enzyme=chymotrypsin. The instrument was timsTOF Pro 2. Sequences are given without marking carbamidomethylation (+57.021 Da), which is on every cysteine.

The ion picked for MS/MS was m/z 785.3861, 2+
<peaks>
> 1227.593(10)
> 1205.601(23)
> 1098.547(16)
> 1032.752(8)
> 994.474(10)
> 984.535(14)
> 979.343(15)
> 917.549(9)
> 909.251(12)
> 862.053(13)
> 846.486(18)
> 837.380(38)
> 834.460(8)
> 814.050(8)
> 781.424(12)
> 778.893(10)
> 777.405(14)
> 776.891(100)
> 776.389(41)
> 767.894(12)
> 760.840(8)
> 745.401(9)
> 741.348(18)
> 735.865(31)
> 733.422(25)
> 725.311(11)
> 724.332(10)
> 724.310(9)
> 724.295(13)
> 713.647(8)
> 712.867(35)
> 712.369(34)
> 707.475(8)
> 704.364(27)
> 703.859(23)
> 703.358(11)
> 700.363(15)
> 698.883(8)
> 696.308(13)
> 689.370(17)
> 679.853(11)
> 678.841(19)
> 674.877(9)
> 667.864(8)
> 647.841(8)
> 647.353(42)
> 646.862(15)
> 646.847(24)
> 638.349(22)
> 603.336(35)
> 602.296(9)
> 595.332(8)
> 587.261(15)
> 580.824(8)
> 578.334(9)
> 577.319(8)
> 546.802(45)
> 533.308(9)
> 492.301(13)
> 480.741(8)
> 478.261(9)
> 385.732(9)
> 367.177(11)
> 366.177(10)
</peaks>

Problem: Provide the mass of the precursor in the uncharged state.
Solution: Using (m/z − 1.00728) × 2, the mass is 1568.758 Da.

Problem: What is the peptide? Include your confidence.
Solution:
  VNEEDHLRVISMQ 99%

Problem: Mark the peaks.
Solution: prec-NH3 2+ = 776.89, b(9) 2+ = 546.80, prec-H2O 2+ = 776.39, b(7) = 837.38, b(10) 2+ = 603.34, b(12) 2+ iso1 = 712.87, b(12) 2+ = 712.37, y(12) 2+ = 735.87, b(12)-NH3 2+ iso1 = 704.36, y(6) = 733.42, b(11) 2+ = 646.85, b(10) = 1205.60, b(12)-NH3 2+ = 703.86, b(11)-NH3 2+ = 638.35, y(11) 2+ = 678.84, y(7) = 846.49, y(9) = 1098.55, b(5) = 587.26, prec-NH3 2+ iso1 = 777.41, y(8) 2+ = 492.30, a(6) = 696.31, b(6) = 724.30, b(6) iso1 = 725.31, b(12)-H2O 2+ = 703.36, y(10) = 1227.59, DHL internal = 366.18, y(5) = 577.32

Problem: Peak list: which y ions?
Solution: y5, y6, y7, y8, y9, y10, y11 and y12.

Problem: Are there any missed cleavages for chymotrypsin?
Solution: Cleavage was missed after L7, for a total of 1.

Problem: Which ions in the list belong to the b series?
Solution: b5, b6, b7, b9, b10, b11 and b12.

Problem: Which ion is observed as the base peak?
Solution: mz=776.891; ion=prec-NH3 2+; description=the whole peptide after loss of ammonia